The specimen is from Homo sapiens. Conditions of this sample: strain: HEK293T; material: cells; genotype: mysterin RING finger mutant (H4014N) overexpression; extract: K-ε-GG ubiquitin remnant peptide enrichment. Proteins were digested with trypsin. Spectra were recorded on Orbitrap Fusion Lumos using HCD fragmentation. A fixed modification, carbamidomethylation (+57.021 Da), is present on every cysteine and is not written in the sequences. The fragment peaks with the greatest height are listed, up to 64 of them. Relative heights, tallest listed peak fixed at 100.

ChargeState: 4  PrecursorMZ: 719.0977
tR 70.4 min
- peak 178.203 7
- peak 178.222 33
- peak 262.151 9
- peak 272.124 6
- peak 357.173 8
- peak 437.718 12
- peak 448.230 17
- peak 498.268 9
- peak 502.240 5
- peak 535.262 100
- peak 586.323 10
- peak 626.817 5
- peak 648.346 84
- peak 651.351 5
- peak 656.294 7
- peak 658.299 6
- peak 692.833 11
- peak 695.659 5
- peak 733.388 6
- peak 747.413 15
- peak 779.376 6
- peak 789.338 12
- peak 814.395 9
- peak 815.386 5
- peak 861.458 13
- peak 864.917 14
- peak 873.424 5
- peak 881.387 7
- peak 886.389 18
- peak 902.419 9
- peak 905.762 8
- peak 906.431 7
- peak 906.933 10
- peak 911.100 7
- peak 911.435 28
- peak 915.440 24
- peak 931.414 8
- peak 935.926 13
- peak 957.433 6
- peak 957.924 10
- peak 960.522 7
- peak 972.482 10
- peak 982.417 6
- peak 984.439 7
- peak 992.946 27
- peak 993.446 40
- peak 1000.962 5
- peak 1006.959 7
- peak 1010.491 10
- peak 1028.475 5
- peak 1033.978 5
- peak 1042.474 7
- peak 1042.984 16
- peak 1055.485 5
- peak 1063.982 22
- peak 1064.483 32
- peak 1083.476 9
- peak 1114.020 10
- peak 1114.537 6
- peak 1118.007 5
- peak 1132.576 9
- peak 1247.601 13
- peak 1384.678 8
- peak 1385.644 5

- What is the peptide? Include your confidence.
    AAPSK(gg)ACMLTTATAHDGDVNVISWSR, 99%

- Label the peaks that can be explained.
  y2 262.151; GDV internal 272.124; y3 448.230; APSK(gg) internal 498.268; y4 535.262; y5 648.346; PSK(gg)AC internal 658.299; y12 2+ 692.833; y6 747.413; PSK(gg)ACM internal 789.338; y15 2+ 814.395; y7 861.458; y16 2+ 864.917; y17-H2O 2+ 906.431; y17-NH3 2+ 906.933; y24 3+ 911.100; y17 2+ 915.440; b8 931.414; b18 2+ 957.433; y8 960.522; b19 2+ 1006.959; b20 2+ 1063.982; b20 2+ M+1 1064.483; y10 1132.576; y11 1247.601

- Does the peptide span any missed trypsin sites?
  None.

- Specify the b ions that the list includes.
  b8, b18, b19 and b20.

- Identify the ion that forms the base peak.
  Ion y4 is the peak at m/z 535.262: the last 4 residues (SWSR), charge 1+.

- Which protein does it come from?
  Glutamate-rich WD repeat-containing protein 1 (GRWD1, Q9BQ67), residues 293 to 318.